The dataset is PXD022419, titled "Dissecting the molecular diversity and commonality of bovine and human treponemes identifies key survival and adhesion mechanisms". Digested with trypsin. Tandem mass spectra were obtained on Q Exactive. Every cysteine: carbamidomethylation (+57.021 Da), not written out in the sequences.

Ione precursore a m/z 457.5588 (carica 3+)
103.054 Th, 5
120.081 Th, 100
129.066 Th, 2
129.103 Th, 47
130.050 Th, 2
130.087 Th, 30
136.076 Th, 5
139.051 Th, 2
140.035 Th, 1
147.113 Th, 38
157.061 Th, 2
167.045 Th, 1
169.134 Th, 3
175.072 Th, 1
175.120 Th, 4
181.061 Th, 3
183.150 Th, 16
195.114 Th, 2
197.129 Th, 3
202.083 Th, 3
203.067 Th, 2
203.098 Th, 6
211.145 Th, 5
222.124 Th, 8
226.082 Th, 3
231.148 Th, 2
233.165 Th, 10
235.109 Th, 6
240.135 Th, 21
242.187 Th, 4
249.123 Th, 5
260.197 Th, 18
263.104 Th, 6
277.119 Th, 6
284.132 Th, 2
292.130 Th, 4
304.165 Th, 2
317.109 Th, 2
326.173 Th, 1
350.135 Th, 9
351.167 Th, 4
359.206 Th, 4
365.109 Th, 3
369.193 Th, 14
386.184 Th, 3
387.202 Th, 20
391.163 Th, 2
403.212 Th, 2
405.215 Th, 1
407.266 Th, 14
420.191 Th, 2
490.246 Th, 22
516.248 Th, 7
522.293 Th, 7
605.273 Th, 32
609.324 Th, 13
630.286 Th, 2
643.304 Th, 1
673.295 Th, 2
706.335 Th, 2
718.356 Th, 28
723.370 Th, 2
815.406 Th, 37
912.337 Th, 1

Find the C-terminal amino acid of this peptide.
Lysine (K).

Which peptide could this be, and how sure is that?
EKFENNSDFIK, 99%

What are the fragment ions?
y1 +K = 147.113, y2 +I = 260.197, y3 +F = 407.266, y4 +D = 522.293, y5 +S = 609.324, y6 +N = 723.370, b3 +EKF = 405.215, y1-H2O = 129.103, y1-NH3 = 130.087, y2-H2O = 242.187, y6-NH3 = 706.335, b2-H2O = 240.135, b3-H2O = 387.202, b4-H2O = 516.248, b5-H2O = 630.286, SD-CO internal = 175.072, NS internal = 202.083, SD internal = 203.067, DF-CO internal = 235.109, FE-CO internal = 249.123, DF internal = 263.104, FE internal = 277.119, NSD internal = 317.109, SDF internal = 350.135, FEN internal = 391.163, immonium F = 120.081
Looks chimeric with: VPLDSPMR, 2+, precursor 457.74. Ions: y1 = 175.120, b2 = 197.129, y3 = 403.212, y4 = 490.246, y5 = 605.273, y6 = 718.356, y7 = 815.406